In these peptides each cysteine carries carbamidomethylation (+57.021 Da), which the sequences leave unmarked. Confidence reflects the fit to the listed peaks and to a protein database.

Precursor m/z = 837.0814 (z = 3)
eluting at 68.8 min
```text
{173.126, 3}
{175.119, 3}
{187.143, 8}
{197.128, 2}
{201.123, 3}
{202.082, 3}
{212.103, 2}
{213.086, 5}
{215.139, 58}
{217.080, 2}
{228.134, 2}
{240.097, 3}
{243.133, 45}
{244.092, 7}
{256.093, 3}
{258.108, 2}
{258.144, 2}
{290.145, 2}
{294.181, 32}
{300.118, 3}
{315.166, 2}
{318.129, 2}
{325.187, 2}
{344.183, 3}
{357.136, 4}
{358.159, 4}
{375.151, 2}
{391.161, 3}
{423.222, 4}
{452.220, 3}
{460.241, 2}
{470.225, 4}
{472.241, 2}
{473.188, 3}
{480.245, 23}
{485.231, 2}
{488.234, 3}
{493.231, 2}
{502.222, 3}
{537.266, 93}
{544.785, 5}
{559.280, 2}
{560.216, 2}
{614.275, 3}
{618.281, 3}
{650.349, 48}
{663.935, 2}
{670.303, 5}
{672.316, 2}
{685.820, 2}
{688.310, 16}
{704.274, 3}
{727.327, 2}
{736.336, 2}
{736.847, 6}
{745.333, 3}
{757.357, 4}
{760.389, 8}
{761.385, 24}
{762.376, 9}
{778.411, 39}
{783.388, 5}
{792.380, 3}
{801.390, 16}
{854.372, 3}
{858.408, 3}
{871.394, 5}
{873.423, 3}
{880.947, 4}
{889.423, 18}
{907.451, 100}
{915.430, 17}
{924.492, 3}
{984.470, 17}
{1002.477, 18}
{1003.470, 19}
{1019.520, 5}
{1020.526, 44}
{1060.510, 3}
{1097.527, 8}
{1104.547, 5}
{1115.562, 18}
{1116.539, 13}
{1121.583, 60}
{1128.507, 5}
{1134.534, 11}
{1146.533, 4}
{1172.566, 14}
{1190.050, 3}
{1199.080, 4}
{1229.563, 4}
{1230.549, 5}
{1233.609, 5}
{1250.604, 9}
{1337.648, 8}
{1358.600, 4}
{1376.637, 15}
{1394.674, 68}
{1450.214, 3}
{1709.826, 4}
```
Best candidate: IEDN[Deamidated]SKINSIGSETLEQIGGEFK
Confidence: 0.95
Modifications: deamidation on N4
Bond coverage: 20 of 22
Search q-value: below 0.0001
Protein: Uncharacterized protein (SMACR_05542, A0A8S9A1P9)
Organism: Sordaria macrospora
Neutral mass: 2508.222 Da
Stretches of unproven order: I1-E2, F22-K23
Assigned peaks: internal-SI-CO 173.126 | internal-SI 201.123 | internal-NS 202.082 | a2 215.139 | internal-SE 217.080 | internal-IN 228.134 | internal-EQ-H2O 240.097 | b2 243.133 | internal-GGE 244.092 | internal-EQ 258.108 | internal-SIG 258.144 | y2 294.181 | internal-SET-H2O 300.118 | internal-INS 315.166 | internal-SET 318.129 | internal-ETL 344.183 | b3 358.159 | internal-GSET 375.151 | internal-GGEF 391.161 | y3 423.222 | internal-TLEQ 472.241 | b4 473.188 | y4 480.245 | b9-NH3++ 493.231 | y5 537.266 | b5 560.216 | y6 650.349 | b6-H2O 670.303 | b13-H2O++ 685.820 | b6 688.310 | b14-H2O++ 736.336 | b14-NH3++ 736.847 | y7-H2O 760.389 | y7-NH3 761.385 | y7 778.411 | b7-H2O 783.388 | b7 801.390 | y8 907.451 | b8 915.430 | b9-H2O 984.470 | b9 1002.477 | y9 1020.526 | b10-H2O 1097.527 | y10-NH3 1104.547 | b10 1115.562 | y10 1121.583 | b11 1172.566 | y22-NH3++ 1190.050 | y11-NH3 1233.609 | y11 1250.604 | y12 1337.648 | y13 1394.674

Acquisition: Sample: Sordaria macrospora. Sample conditions: strain: R19027 (wild type); genotype: wild type; genome: PRJNA391581; material: mycelium; time: 7 days; medium: BMM liquid medium; method: trypsin digestion, pH 8. Protease for the digest: trypsin.